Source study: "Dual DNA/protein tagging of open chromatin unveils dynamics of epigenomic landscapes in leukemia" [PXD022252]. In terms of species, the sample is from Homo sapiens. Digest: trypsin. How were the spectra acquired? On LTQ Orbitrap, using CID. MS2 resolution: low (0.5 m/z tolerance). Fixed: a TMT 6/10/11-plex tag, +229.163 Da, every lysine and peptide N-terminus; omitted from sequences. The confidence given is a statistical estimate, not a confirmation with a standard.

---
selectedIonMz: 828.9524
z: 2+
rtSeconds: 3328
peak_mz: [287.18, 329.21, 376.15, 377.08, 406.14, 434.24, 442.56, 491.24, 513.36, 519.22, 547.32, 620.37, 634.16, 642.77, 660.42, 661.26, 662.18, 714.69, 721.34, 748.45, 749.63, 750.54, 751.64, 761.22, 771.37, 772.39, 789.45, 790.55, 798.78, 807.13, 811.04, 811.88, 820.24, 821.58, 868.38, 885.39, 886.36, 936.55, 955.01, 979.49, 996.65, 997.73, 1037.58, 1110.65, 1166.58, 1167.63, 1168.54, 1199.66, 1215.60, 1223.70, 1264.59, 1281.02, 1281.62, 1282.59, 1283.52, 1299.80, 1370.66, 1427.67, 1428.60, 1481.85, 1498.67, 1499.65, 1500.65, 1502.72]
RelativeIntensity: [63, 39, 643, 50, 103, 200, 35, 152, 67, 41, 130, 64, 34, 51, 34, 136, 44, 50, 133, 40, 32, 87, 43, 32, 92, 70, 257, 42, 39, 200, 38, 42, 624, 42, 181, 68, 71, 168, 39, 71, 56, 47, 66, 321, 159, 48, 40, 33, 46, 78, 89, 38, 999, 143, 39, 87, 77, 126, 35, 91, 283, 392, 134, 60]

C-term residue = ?
Lysine, K.

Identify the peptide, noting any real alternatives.
GFLNQFTEDK
Estimated probability: 99%

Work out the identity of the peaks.
ion	m/z
y1	376.15
y2	491.24
y3	620.37
y4	721.34
y5	868.38
y6	996.65
y7	1110.65
y8	1223.70
y9	1370.66
b1	287.18
b2	434.24
b3	547.32
b4	661.26
b5	789.45
b6	936.55
b7	1037.58
b8	1166.58
b9	1281.62
y6-NH3	979.49
b5-H2O	771.37
b9-NH3	1264.59
a2	406.14
precursor-H2O++	820.24
y1 13C	377.08
b4 13C	662.18
b5 13C	790.55
b8 13C	1167.63
b9 13C	1282.59

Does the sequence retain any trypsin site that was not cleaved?
No missed sites.

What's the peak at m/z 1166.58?
The peak at m/z 1166.58 belongs to b8, i.e. the first 8 residues (GFLNQFTE), charge 1+.

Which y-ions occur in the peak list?
y1, y2, y3, y4, y5, y6, y7, y8 and y9.

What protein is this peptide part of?
Focal adhesion kinase 1 (PTK2, Q05397), residues 132 to 141.